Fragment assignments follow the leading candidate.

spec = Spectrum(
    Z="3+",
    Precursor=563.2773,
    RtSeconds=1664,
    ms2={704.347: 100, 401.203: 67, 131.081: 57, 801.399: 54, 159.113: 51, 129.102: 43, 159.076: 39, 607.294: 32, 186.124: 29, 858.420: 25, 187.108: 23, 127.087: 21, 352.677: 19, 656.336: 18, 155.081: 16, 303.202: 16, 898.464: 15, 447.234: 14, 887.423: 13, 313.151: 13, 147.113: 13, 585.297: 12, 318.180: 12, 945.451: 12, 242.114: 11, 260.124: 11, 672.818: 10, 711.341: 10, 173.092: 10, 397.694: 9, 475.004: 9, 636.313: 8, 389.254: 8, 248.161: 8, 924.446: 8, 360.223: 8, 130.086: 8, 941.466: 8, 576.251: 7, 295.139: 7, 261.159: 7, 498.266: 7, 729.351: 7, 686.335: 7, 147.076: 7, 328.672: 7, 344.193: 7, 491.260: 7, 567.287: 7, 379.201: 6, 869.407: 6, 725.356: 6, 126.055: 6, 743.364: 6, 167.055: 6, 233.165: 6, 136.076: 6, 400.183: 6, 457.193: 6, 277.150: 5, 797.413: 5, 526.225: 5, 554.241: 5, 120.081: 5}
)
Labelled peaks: 127.087: internal PG-CO | 129.102: y1-H2O | 130.086: y1-NH3 | 131.081: a2 | 147.113: y1 | 155.081: internal PG | 159.076: b2 | 186.124: internal GK | 242.114: internal PGS | 248.161: y2 | 313.151: internal PGSA | 328.672: b8 2+ | 344.193: b4 | 352.677: y6 2+ | 379.201: y3 | 400.183: internal PGSAS | 401.203: y7 2+ | 457.193: internal PPMM | 498.266: b6 | 567.287: b7-H2O | 585.297: b7 | 607.294: y5 | 656.336: b8 | 672.818: y14 2+ | 686.335: y6-H2O | 704.347: y6 | 725.356: b9-H2O | 743.364: b9 | 801.399: y7 | 858.420: y8 | 869.407: b11-H2O | 887.423: b11 | 945.451: y9
Top candidate: SAGKPGSASSGPPPMMTK
Conf.: very high, 99%
Modifications: none | Theoretical neutral mass: 1686.8069 Da | Intensity explained: 69% | Bond coverage: 13 of 17 | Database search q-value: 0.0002 | From protein: RNA recognition motif domain (A0A0F7SS13) | Position in protein: 61-78 | Organism: Phaffia rhodozyma | Order taken from the database: S1-A2, G3-K4, P5-G6, P14-M15

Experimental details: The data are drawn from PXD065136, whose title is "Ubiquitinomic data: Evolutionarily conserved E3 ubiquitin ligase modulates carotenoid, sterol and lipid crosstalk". The biological source of the sample is Phaffia rhodozyma. Sample conditions: strain: CBS 6938; genotype: wild type; material: cells; time: 12 h culture; extract: K-ε-GG ubiquitin remnant peptide enrichment. Proteolysis: trypsin. Which instrument and fragmentation? Q Exactive HF-X and HCD.